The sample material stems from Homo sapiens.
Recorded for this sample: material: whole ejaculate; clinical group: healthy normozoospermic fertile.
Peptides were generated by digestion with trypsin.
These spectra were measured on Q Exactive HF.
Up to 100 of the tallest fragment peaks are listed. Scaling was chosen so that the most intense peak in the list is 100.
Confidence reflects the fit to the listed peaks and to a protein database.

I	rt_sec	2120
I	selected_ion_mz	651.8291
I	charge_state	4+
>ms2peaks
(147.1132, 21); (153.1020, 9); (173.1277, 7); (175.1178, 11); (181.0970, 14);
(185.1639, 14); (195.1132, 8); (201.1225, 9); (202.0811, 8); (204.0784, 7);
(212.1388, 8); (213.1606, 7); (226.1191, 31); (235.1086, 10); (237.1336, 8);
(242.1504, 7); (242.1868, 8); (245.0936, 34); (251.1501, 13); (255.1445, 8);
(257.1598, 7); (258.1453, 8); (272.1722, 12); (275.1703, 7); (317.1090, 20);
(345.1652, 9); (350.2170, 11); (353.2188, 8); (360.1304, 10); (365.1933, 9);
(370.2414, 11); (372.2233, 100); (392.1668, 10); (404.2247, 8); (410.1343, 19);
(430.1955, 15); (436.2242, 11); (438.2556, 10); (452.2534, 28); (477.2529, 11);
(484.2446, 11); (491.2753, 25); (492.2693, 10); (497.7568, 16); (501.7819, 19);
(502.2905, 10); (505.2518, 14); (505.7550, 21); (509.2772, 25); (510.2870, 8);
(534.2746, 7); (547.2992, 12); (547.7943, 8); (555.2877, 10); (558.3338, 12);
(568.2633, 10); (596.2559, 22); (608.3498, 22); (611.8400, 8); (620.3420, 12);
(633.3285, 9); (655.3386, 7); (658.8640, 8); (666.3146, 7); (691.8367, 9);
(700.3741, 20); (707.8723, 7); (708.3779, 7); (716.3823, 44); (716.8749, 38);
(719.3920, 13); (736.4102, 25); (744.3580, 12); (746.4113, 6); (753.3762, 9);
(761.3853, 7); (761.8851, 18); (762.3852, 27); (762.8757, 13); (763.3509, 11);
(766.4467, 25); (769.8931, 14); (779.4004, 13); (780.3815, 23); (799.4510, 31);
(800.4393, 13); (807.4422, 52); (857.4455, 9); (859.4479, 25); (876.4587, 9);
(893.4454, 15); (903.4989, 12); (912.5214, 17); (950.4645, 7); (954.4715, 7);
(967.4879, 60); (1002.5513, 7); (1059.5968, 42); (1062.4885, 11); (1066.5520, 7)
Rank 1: KLQC(+57.02)VDLH(+15.99)VISNDVC(+57.02)AQVHPQK
How sure: 0.70
Fragment assignments: 372.22 -> y3, 967.49 -> y8, 807.44 -> y7, 736.41 -> y6, 509.28 -> y4, 608.35 -> y5, 505.76 -> b8 2+, 147.11 -> y1, 317.11 -> int. SND, 430.20 -> int. ISND, 769.89 -> b13 2+, 719.39 -> y6-NH3, 744.36 -> b6, 370.24 -> b3, 484.24 -> y8 2+, 360.13 -> int. C(+57.02)AQ, 555.29 -> b9 2+, 857.45 -> b7, 365.19 -> int. QVH, 691.84 -> y12 2+, 242.19 -> b2, 404.22 -> y7 2+, 255.14 -> y4 2+, 258.15 -> y2-NH3, 611.84 -> b10 2+, 353.22 -> b3-NH3, 257.16 -> y2-H2O, 1066.55 -> y9, 950.46 -> y8-NH3, 275.17 -> y2, 655.34 -> b11 2+, 666.31 -> b17 3+, 761.39 -> b13-NH3 2+